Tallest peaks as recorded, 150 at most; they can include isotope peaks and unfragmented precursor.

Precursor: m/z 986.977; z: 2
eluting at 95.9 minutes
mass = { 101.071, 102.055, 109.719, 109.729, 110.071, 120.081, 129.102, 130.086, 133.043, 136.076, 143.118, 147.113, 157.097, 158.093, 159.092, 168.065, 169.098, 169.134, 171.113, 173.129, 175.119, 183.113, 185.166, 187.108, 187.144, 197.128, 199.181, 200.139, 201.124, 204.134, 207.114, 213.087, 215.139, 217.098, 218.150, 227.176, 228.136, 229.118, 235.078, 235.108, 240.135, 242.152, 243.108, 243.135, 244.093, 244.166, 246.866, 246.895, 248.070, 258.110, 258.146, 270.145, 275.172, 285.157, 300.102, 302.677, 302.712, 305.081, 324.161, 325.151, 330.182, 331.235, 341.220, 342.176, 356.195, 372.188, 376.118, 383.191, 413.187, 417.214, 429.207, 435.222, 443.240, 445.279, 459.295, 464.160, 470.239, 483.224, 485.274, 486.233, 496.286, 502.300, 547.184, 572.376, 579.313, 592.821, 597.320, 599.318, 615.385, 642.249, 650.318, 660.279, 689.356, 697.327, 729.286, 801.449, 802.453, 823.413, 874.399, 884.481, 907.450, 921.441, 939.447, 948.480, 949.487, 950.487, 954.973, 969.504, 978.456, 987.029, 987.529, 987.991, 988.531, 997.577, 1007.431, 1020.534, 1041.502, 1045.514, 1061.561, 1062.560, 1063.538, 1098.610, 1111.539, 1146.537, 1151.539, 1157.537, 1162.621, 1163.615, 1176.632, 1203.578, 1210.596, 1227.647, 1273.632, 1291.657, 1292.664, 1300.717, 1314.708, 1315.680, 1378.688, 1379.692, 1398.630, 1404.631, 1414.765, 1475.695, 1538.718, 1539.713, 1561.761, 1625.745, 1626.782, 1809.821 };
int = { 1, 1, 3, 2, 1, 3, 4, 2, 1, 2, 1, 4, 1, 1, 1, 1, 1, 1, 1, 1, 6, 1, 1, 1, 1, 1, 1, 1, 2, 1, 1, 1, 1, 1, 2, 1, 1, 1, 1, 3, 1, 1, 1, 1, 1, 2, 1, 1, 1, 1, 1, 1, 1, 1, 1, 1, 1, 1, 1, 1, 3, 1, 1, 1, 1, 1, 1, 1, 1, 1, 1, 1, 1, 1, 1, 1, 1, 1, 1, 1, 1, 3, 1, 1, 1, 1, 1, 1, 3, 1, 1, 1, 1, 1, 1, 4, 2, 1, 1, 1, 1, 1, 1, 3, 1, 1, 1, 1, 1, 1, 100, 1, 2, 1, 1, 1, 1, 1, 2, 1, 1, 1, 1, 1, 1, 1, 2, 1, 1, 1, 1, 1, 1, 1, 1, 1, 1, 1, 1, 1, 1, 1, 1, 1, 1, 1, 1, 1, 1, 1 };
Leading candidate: FSLSC[Carbamidomethyl]SETLM[Oxidation]GELGNIAK, 0.99
Modified residues: carbamidomethylation on C5 and oxidation on M10; Molecular formula: C83H137N21O30S2; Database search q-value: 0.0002; Protein's organism: Homo sapiens; Neutral mass: 1971.939 Da
Fragment annotation: 102.055 = E immonium | 120.081 = F immonium | 129.102 = y1-H2O | 130.086 = y1-NH3 | 133.043 = C(cam) immonium | 147.113 = y1 | 200.139 = y2-H2O | 201.124 = y2-NH3 | 207.114 = a2 | 217.098 = b2-H2O | 218.150 = y2 | 235.108 = b2 | 285.157 = int LGN | 330.182 = b3-H2O | 331.235 = y3 | 356.195 = int GNIA | 417.214 = b4-H2O | 435.222 = b4 | 445.279 = y4 | 485.274 = y5-NH3 | 502.300 = y5 | 615.385 = y6 | 801.449 = y8 | 802.453 = y8 M+1 | 884.481 = y9-CH4SO | 948.480 = y9 | 949.487 = y9 M+1 | 950.487 = y9 M+2 | 954.973 = parent-CH4SO^2 | 978.456 = parent-NH3^2 | 1061.561 = y10 | 1062.560 = y10 M+1 | 1098.610 = y11-CH4SO | 1162.621 = y11 | 1163.615 = y11 M+1 | 1273.632 = y12-H2O | 1291.657 = y12 | 1292.664 = y12 M+1 | 1378.688 = y13 | 1379.692 = y13 M+1 | 1538.718 = y14 | 1539.713 = y14 M+1 | 1561.761 = y15-CH4SO | 1625.745 = y15 | 1809.821 = b17-NH3

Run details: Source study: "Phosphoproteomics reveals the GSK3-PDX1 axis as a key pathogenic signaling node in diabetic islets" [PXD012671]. Species listed for the study: Homo sapiens and Mus musculus. Conditions of this sample: material: pancreatic islets. Enzyme: trypsin. Fragmentation: HCD; instrument: Q Exactive.